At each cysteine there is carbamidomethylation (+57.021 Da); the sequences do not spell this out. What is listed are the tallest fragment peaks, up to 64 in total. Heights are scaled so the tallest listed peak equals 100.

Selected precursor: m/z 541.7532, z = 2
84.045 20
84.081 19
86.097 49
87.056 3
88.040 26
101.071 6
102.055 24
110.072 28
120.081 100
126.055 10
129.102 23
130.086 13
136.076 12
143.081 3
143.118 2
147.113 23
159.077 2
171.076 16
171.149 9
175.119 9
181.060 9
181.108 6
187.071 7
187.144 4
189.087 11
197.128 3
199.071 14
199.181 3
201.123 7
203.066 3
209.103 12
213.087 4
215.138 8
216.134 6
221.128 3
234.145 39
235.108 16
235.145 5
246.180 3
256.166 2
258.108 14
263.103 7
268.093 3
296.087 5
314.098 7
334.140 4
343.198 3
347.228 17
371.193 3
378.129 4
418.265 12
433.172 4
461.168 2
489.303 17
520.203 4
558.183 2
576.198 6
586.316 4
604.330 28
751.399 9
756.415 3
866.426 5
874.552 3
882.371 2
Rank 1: ESDFDAALSK
Confidence: 0.99
PTMs: none | Formula: C46H71N11O19 | Precursor mass error: -0.9 ppm | Bond coverage: 8 of 9 | Source protein: Enoyl reductase (ER) domain-containing protein (LOC100793405, I1LU49) | Location: 214-223 | Order not shown by the fragments: E1-S2
Peak identities:
84.045 20 immonium E-H2O
84.081 19 immonium K-NH3
86.097 49 immonium L/I
87.056 3 ?
88.040 26 immonium D
101.071 6 ?
102.055 24 a1
110.072 28 ?
120.081 100 immonium F
126.055 10 ?
129.102 23 y1-H2O
130.086 13 y1-NH3
136.076 12 ?
143.081 3 internal-AA
143.118 2 ?
147.113 23 y1
159.077 2 internal-DA-CO
171.076 16 ?
171.149 9 ?
175.119 9 ?
181.060 9 ?
181.108 6 ?
187.071 7 internal-DA
187.144 4 ?
189.087 11 a2
197.128 3 ?
199.071 14 b2-H2O
199.181 3 ?
201.123 7 internal-LS
203.066 3 internal-SD
209.103 12 ?
213.087 4 ?
215.138 8 ?
216.134 6 y2-H2O
221.128 3 ?
234.145 39 y2
235.108 16 internal-DF-CO
235.145 5 ?
246.180 3 ?
256.166 2 internal-AAL
258.108 14 internal-DAA
263.103 7 internal-DF
268.093 3 ?
296.087 5 ?
314.098 7 b3-H2O
334.140 4 internal-FDA
343.198 3 internal-AALS
347.228 17 y3
371.193 3 internal-DAAL
378.129 4 internal-DFD
418.265 12 y4
433.172 4 ?
461.168 2 b4-H2O
489.303 17 y5
520.203 4 ?
558.183 2 ?
576.198 6 b5-H2O
586.316 4 y6-H2O
604.330 28 y6
751.399 9 y7
756.415 3 ?
866.426 5 y8
874.552 3 ?
882.371 2 ?

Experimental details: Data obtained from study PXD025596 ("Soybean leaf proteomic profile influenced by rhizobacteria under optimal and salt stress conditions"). Species: Glycine max. Enzymatic digestion was performed using trypsin. The measurements were made on Q Exactive HF.